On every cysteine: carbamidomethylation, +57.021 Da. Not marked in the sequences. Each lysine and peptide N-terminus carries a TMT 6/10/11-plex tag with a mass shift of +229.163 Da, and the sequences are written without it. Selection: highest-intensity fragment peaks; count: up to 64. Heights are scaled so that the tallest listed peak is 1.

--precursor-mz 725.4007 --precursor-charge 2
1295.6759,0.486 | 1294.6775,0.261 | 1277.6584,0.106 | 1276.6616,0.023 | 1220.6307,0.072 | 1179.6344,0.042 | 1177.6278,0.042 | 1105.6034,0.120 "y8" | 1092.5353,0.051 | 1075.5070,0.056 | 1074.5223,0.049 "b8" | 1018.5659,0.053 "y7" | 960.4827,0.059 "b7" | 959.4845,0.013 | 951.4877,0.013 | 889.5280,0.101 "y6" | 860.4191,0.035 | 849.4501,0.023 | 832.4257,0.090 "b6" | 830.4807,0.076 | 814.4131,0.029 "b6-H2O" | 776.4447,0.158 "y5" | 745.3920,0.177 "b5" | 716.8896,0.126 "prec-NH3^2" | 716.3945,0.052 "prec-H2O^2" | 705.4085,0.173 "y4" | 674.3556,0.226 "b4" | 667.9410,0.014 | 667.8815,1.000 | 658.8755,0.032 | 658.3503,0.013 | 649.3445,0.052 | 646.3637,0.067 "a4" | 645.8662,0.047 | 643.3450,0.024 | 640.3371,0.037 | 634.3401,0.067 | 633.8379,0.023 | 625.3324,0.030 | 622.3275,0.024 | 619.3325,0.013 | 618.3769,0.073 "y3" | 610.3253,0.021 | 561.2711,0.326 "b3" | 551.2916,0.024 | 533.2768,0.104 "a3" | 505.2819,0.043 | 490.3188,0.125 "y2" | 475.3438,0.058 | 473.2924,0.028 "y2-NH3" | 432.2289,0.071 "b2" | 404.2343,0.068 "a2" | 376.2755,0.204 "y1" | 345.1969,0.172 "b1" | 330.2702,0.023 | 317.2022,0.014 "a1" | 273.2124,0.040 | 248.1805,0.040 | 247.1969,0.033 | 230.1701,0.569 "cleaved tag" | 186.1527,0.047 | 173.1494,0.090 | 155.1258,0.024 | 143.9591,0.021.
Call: DSELASQNK
Match confidence: 99%
Not ruled out: none in contention
Error: -0.6 ppm | Matched intensity: 51% | Bond coverage: 8 of 8 | Precursor neutral mass: 1448.787 Da | Order not shown by the fragments: none

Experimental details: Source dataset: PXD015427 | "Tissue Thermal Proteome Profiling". The sample was obtained from Rattus norvegicus. Digestion: trypsin. Instrument used: Q Exactive. Fragmentation used: HCD.